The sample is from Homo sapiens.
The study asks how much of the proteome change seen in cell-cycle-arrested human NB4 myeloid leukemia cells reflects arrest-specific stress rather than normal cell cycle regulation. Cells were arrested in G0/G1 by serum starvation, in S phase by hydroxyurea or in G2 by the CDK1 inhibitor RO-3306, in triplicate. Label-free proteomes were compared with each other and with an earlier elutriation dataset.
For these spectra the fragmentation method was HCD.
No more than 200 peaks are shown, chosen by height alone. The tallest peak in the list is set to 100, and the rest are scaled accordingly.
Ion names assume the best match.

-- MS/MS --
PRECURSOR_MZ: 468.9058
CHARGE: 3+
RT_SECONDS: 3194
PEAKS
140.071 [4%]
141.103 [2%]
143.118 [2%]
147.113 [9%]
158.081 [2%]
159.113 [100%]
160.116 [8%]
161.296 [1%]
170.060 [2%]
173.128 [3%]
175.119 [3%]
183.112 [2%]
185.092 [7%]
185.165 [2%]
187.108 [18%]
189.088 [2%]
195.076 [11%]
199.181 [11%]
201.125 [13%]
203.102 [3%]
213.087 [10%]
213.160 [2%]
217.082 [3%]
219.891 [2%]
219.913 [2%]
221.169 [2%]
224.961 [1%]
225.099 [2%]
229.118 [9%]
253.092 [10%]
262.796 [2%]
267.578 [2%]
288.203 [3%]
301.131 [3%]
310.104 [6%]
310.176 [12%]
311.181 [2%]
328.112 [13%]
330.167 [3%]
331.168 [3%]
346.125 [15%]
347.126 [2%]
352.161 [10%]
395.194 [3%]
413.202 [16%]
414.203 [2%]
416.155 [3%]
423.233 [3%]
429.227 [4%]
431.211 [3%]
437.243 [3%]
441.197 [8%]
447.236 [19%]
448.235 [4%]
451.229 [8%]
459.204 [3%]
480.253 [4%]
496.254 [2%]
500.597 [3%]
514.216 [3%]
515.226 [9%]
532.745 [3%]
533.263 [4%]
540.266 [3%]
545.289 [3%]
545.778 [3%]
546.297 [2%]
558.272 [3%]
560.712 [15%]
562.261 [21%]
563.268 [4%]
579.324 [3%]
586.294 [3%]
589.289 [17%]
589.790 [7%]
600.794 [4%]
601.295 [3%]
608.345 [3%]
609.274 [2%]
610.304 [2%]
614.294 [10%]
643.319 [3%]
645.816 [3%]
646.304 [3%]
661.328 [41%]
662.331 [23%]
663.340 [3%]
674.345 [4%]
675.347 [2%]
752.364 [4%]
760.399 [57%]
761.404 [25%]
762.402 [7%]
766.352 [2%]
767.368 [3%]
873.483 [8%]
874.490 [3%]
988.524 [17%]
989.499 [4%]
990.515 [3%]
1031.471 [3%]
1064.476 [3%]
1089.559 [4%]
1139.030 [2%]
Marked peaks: y_1 147.113 | y_2 310.176 | y_3 447.236 | y_4 562.261 | y_5 661.328 | y_6 760.399 | y_7 873.483 | y_7^2 437.243 | y_9 1089.559 | b_2 187.108 | y_3-H2O 429.227 | y_5-H2O 643.319 | y_10-H2O^2 600.794 | b_5-H2O 514.216 | a_2 159.113 | internal IV-CO 185.165 | internal TD-CO 189.088 | internal VE-CO 201.125 | internal IV 213.160 | internal TD 217.082 | internal DH-CO 225.099 | internal VE 229.118 | internal DH 253.092 | internal HY 301.131 | internal ETD-H2O 328.112 | internal VET 330.167 | internal ETD 346.125 | internal VDH 352.161 | internal DHY 416.155 | internal VVDH 451.229 | internal VDHY 515.226 | a_2+i 160.116 | y_2+i 311.181 | internal ETD+i 347.126 | y_3+i 448.235 | y_4+i 563.268 | y_10-H2O^2+i 601.295 | y_5+i 662.331 | y_5+2i 663.340 | y_6+i 761.404 | y_6+2i 762.402 | y_7+i 874.490
Proposed peptide: SVETDIVVDHYK, 0.99
Modified residues: none
Calculated mass: 1403.6933 Da
Intensity explained: 65%
Protein: Heat shock protein 75 kDa, mitochondrial (TRAP1, Q12931)
Taxon: Homo sapiens
Observed mass: 1403.696 Da